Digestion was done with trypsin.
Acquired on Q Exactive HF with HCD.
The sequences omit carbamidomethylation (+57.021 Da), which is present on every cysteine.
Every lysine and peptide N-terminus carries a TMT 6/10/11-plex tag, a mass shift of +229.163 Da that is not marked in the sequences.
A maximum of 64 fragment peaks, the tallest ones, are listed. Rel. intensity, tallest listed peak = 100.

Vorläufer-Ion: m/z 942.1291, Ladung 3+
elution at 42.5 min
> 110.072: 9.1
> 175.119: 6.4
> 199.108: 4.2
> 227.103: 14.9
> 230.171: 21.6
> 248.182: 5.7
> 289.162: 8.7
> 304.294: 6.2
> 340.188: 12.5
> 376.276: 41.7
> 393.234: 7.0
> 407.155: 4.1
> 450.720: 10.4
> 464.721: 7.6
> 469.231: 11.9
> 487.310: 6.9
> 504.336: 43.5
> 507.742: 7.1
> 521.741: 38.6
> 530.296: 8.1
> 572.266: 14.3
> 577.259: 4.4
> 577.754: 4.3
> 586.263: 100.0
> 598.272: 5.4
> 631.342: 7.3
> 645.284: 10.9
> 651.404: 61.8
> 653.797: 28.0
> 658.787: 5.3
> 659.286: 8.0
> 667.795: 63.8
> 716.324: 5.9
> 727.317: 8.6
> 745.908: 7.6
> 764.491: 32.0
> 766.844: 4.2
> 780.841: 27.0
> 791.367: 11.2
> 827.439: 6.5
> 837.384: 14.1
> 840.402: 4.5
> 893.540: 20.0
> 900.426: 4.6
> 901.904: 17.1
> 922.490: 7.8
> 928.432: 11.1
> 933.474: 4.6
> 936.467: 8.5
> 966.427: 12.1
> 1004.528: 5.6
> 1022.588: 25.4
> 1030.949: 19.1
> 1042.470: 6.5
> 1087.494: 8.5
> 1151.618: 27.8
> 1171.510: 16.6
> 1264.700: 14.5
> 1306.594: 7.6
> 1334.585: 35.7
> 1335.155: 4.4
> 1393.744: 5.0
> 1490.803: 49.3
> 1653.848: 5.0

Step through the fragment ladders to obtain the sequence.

Precursor at m/z 942.1291 and 3+, hence neutral mass 2823.365 Da.

y series | from C-terminus | start H2O + H+ (19.018):
y1 376.276: +357.258 = K(+229.16)
y2 504.336: +128.060 = Q
y3 651.404: +147.068 = F
y4 764.491: +113.087 = L/I
y5 893.540: +129.049 = E
y6 1022.588: +129.048 = E
y7 1151.618: +129.030 = E
y8 1264.700: +113.082 = L/I
y9 1393.744: +129.044 = E
y10 1490.803: +97.059 = P
y11 1653.848: +163.045 = Y
MH+ minus the last y ion: 1170.52 = residues not identified by this step

With a proton (1.007) as the starting point, the b ladder from the N-terminus reads:
b1 393.234: +392.227 = Y with the terminal +229.16
b2 530.296: +137.062 = H
b3 631.342: +101.046 = T
b4 791.367: +160.025 = C(+57.02)
b5 928.432: +137.065 = H
b6 1042.470: +114.038 = N
b7 1171.510: +129.040 = E
b8 1334.585: +163.075 = Y

The matching sequence is YHTCHNEYPELEEELFQK, which has a calculated mass of 2823.358 Da. The masses do not tell L from I, so that choice is not read from the ladders.

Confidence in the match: 0.99
Annotation:
- 110.072: H immonium
- 199.108: internal PE-CO
- 227.103: internal PE
- 230.171: tag ion
- 340.188: internal PEL
- 376.276: y(1)+
- 393.234: b(1)+
- 407.155: internal NEY
- 464.721: b(5)++
- 469.231: internal PELE
- 487.310: y(2)-NH3+
- 504.336: y(2)+
- 521.741: b(6)++
- 530.296: b(2)+
- 577.259: b(7)-H2O++
- 577.754: b(7)-NH3++
- 586.263: b(7)++
- 598.272: internal PELEE
- 631.342: b(3)+
- 651.404: y(3)+
- 658.787: b(8)-H2O++
- 659.286: b(8)-NH3++
- 667.795: b(8)++
- 716.324: b(9)++
- 727.317: internal PELEEE
- 745.908: y(10)++
- 764.491: y(4)+
- 780.841: b(10)++
- 791.367: b(4)+
- 827.439: y(11)++
- 837.384: b(11)++
- 893.540: y(5)+
- 901.904: b(12)++
- 928.432: b(5)+
- 966.427: b(13)++
- 1022.588: y(6)+
- 1030.949: b(14)++
- 1042.470: b(6)+
- 1087.494: b(15)++
- 1151.618: y(7)+
- 1171.510: b(7)+
- 1264.700: y(8)+
- 1306.594: a(8)+
- 1334.585: b(8)+
- 1393.744: y(9)+
- 1490.803: y(10)+
- 1653.848: y(11)+